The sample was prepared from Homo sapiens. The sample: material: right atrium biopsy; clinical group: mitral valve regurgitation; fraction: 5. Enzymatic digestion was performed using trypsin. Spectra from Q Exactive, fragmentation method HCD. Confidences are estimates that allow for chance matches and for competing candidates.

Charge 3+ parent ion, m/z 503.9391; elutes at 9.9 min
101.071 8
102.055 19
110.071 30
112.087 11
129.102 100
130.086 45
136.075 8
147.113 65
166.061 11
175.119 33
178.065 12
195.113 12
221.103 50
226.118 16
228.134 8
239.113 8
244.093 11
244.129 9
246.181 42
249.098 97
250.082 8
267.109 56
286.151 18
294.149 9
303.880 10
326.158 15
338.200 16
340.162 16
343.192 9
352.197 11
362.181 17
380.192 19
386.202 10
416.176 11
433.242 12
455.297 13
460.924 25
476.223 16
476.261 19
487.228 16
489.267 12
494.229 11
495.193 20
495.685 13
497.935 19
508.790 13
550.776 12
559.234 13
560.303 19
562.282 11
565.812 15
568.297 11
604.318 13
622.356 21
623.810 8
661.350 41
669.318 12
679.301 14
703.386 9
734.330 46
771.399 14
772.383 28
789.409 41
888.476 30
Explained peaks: y1 (147.113), y2 (246.181), y4 (489.267), y5 (560.303), y6 (661.350), y7 (789.409), y8 (888.476), y9++ (508.790), y10++ (565.812), y11++ (622.356), y12+++ (460.924), b2 (267.109), b3 (380.192), b10++ (568.297), y1-H2O (129.102), y1-NH3 (130.086), y7-H2O (771.399), y7-NH3 (772.383), y7-H2O++ (386.202), b2-H2O (249.098), b3-H2O (362.181), b4-H2O (476.223), b5-H2O (604.318), b6-H2O (703.386), b11-H2O++ (623.810), a1 (102.055), a2 (239.113), a3 (352.197), prec-H2O+++ (497.935), LN internal (228.134), NE internal (244.093), TANE internal (416.176), LNKV internal (455.297), imm. Q (101.071), imm. H (110.071)
Candidate peptides: {"EHLNKVQTANEVK": "99%"}
PTMs: none | Molecular formula: C64H108N20O22 | Calculated mass: 1508.7947 Da | Matched intensity: 66% | Backbone bonds with an ion: 12 of 12 | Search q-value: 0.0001 | Protein match: Kinesin-1 heavy chain (KIF5B, P33176) | Protein's organism: Homo sapiens | Observed mass: 1508.795 Da